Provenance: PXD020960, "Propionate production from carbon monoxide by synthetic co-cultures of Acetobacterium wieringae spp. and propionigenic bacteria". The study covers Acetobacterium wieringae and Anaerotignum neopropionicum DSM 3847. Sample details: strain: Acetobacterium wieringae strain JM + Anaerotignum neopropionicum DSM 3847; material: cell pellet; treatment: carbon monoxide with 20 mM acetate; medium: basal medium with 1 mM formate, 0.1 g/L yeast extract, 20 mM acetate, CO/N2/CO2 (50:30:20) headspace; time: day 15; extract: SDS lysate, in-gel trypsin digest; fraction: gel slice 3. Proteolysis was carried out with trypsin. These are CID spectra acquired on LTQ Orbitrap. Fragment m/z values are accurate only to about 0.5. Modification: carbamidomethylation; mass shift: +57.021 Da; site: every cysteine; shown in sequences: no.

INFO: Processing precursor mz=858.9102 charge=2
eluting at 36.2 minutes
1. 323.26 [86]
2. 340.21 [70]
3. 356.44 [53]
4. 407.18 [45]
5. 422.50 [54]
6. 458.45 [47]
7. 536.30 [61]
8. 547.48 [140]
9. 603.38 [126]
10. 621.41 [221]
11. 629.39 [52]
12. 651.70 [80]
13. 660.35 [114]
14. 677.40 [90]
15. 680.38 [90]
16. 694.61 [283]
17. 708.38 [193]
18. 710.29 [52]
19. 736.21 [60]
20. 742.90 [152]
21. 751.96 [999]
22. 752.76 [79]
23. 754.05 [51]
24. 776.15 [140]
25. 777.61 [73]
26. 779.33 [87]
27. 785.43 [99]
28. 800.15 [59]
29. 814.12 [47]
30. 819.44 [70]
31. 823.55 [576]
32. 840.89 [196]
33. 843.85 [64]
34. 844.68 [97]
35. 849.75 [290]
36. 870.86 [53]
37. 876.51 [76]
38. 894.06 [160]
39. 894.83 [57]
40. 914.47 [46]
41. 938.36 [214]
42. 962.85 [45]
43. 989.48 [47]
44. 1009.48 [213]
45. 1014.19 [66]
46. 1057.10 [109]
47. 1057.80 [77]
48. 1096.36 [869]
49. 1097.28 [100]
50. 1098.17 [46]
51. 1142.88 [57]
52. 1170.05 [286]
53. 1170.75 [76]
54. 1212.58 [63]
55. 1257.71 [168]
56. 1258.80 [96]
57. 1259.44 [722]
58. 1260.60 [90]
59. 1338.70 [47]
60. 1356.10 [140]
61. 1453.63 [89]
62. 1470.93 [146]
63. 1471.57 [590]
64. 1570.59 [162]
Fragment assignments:
y12^2+	751.96
y9	1096.36
y10	1259.44
b12	1471.57
y6	823.55
parent-H2O^2+	849.75
y11^2+	694.61
b5 or y10-H2O^2+	621.41
y7	938.36
y8	1009.48
b6	708.38
b13	1570.59
y12-H2O^2+	742.90
y4	547.48
b5-H2O	603.38
y5	660.35
y9 M+1	1097.28
a6	680.38
y10 M+1	1260.60
b12-H2O	1453.63
b7	779.33
b11-H2O	1338.70
First choice: VDDKYSADYLWDVK (confident)
Modified residues: none
Monoisotopic mass: 1715.8043 Da
Precursor error: +0.9 ppm
Bond coverage: 11 of 13
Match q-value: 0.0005
Order taken from the database: V1-D2, W11-D12